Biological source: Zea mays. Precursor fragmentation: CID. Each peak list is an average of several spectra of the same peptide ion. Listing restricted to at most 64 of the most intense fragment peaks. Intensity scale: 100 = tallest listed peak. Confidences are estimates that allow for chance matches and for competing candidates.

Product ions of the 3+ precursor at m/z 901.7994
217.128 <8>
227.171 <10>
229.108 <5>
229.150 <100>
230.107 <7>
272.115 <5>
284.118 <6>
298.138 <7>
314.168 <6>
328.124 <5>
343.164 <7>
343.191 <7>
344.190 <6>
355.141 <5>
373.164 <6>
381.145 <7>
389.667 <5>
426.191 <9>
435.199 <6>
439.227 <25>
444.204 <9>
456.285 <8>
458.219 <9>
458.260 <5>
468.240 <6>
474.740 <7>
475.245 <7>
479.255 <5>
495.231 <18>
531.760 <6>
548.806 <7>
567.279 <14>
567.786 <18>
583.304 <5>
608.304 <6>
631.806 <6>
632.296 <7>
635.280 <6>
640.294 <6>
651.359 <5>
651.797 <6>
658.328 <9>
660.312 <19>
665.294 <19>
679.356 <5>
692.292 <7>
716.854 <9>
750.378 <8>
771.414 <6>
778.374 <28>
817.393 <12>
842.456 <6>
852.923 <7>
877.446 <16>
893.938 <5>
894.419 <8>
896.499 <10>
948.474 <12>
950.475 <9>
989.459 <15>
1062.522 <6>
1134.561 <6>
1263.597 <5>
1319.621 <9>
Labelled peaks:
229.150,y2
381.145,b4
665.294,b7
778.374,b8
877.446,b9
439.227,b9++
948.474,b10
474.740,b10++
1062.522,b11
531.760,b11++
567.279,b12++
631.806,b13++
1319.621,b14
660.312,b14++
716.854,b15++
651.797,b14-NH3++
893.938,b19-H2O++
894.419,b19-NH3++
950.475,b20-H2O++
750.378,a8
314.168,IAE internal
373.164,AEAT internal
475.245,b10++ iso1
567.786,b12++ iso1
632.296,b13++ iso1
Proposed sequence: HAGDLGNIVANAEGIAEATIVDTQ(deam)IPL, probability 85% or something else, probability 15%
Cleavages seen: 11 of 26 | Order taken from the database: H1-D4, L5-N7, A16-I25, P26-L27